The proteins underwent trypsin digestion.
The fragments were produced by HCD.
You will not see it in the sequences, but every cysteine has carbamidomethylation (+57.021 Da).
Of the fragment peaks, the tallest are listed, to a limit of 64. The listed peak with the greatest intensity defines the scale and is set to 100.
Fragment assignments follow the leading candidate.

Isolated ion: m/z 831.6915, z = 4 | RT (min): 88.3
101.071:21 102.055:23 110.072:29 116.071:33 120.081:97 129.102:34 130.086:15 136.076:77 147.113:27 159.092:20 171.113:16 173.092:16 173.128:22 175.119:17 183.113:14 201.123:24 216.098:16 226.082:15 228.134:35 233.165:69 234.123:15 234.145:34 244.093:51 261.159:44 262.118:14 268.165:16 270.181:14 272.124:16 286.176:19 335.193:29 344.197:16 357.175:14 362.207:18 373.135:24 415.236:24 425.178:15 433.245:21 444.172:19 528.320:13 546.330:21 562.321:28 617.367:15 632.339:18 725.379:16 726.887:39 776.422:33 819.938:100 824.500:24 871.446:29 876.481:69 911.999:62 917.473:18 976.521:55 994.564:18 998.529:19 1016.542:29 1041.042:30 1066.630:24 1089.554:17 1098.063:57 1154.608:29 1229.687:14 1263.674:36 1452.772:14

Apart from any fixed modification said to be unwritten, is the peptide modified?
Negative.

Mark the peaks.
147.113 [y1], 234.145 [y2], 335.193 [y3], 562.321 [y6], 725.379 [y7], 994.564 [y9], 1452.772 [y13], 726.887 [y13^2+], 776.422 [y14^2+], 819.938 [y15^2+], 876.481 [y16^2+], 911.999 [y17^2+], 976.521 [y18^2+], 1041.042 [y19^2+], 1098.063 [y20^2+], 1154.608 [y21^2+], 261.159 [b2], 362.207 [b3], 433.245 [b4], 546.330 [b5], 617.367 [b6], 917.473 [b9], 1016.542 [b10], 129.102 [y1-H2O], 130.086 [y1-NH3], 1089.554 [y20-NH3^2+], 344.197 [b3-H2O], 415.236 [b4-H2O], 528.320 [b5-H2O], 998.529 [b10-H2O], 233.165 [a2], 171.113 [internal-GL], 173.092 [internal-TA], 173.128 [internal-LS-CO], 183.113 [internal-LS-H2O], 201.123 [internal-LS], 216.098 [internal-QD-CO], 228.134 [internal-IN], 244.093 [internal-QD], 268.165 [internal-LTA-H2O], 270.181 [internal-GVI], 272.124 [internal-DGV], 286.176 [internal-LTA], 357.175 [internal-INE], 373.135 [internal-NEE], 444.172 [internal-NEEA], 101.071 [immonium Q], 102.055 [immonium E], 120.081 [immonium F], 136.076 [immonium Y]

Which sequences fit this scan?
FLTALAQDGVINEEALSVTELDRIYGGLTSK (0.99)
Likely interfering peptide: VRVPTTGIIEYPFDLENIIFR (3+), giving 175.119 [y1], 824.500 [b8], 1066.630 [b10], 1229.687 [b11], 1263.674 [y10]